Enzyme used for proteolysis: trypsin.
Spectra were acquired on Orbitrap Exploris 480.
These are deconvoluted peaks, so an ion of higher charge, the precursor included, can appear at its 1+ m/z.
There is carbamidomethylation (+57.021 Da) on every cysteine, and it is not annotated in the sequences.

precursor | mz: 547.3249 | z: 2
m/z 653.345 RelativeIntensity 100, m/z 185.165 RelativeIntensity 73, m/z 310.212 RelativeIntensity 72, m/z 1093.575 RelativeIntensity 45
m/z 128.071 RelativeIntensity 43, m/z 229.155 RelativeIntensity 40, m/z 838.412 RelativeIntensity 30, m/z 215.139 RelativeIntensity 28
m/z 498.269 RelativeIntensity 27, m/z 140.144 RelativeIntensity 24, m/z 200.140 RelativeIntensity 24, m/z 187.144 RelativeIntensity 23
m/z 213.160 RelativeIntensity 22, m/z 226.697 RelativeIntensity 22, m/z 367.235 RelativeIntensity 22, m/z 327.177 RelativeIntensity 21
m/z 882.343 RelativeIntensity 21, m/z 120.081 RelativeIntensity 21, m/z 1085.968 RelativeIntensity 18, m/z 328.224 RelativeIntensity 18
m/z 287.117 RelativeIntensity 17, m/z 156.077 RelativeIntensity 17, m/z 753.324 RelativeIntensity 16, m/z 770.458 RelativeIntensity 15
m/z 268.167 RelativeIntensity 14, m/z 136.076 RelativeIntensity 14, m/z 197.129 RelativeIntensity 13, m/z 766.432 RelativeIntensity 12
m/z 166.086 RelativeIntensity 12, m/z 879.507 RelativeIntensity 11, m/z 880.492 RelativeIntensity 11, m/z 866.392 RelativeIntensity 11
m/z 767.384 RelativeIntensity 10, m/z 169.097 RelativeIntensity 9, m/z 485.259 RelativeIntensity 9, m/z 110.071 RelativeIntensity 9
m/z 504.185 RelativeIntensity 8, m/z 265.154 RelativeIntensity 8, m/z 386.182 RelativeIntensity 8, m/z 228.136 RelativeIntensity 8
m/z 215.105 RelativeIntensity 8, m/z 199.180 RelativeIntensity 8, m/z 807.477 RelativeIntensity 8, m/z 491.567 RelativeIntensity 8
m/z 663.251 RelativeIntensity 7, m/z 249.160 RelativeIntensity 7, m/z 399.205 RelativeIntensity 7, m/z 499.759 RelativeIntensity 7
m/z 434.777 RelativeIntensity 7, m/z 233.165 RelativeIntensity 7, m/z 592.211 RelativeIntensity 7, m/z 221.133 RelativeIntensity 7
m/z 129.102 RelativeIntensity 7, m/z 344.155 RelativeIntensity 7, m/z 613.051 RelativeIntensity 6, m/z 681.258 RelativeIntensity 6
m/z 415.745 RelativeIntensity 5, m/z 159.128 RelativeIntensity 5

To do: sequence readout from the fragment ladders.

The precursor sits at m/z 547.3249 with charge 2+, so the neutral mass is 1092.635 Da.

Start at 19.018 (water plus a proton) and follow the y series from the C-terminus:
y1 156.077: +137.059 = H
y2 287.117: +131.040 = M
y3 386.182: +99.065 = V
y4 485.259: +99.077 = V
y6 653.345: +168.086 = a gap (could be A + P, in either order)
y7 766.432: +113.087 = L/I
y8 879.507: +113.075 = L/I
Gap from the last y ion to MH+: 214.14 = a gap (could be L/I + T, in either order)

Take a proton (1.007) as the start and read the b series from the N-terminus:
b2 215.139: +214.132 = a gap (could be L/I + T, in either order)
b3 328.224: +113.085 = L/I

From these steps alone: <214.132>LL<168.086>VVMH. Each L may be isoleucine.

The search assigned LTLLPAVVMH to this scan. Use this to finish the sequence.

- LT: calculated 214.132, observed 214.132
- PA: calculated 168.090, observed 168.086
Total: 1092.637 Da calculated, 1092.635 Da from the precursor.

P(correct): 0.99
Ion assignments: 110.071 -> Imm-H; 156.077 -> y1+; 187.144 -> a2+; 197.129 -> b2-H2O+; 215.139 -> b2+; 268.167 -> int PAV; 287.117 -> y2+; 310.212 -> b3-H2O+; 327.177 -> y6++; 328.224 -> b3+; 367.235 -> int PAVV; 386.182 -> y3+; 485.259 -> y4+; 653.345 -> y6+; 766.432 -> y7+; 879.507 -> y8+